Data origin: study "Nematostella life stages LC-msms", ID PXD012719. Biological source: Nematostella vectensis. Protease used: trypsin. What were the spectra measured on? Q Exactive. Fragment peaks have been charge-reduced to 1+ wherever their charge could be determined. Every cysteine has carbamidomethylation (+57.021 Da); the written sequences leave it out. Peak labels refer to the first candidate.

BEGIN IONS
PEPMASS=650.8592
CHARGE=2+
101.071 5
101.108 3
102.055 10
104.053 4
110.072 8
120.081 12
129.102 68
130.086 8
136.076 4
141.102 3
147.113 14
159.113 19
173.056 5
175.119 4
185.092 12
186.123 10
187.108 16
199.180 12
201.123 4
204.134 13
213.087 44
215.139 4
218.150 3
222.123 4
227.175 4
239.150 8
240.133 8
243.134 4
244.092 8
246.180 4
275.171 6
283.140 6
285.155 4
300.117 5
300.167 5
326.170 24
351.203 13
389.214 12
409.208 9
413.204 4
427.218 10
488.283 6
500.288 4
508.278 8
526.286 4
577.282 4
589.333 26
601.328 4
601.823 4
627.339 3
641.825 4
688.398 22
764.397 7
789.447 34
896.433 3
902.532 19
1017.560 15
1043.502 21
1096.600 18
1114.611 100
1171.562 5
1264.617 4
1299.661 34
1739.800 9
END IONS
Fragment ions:
218.150 y2
275.171 y3
389.214 y4
488.283 y5
589.333 y6
688.398 y7
789.447 y8
902.532 y9
1017.560 y10
1114.611 y11
601.328 y12^2
187.108 b2
201.123 y2-17
1096.600 y11-18
159.113 a2
300.117 int SPD
300.167 int NGK
326.170 int PDL
413.204 int SPDL
427.218 int PDLT
526.286 int PDLTV
627.339 int PDLTVT
101.108 imm(K)
Sequence: VSPDLTVTVNGKA
Probability correct: 99%
Modified residues: none; Molecular formula: C56H97N15O20; Monoisotopic mass: 1299.7034 Da; Precursor mass error: +0.3 ppm; Explained intensity: 47%; Source protein: Vitellogenin (NEMVEDRAFT_v1g205229, A7S177); Protein positions: 1386-1398; Observed mass: 1299.704 Da; Cleavage: one end was not made by the enzyme; Stretches of unproven order: K12-A13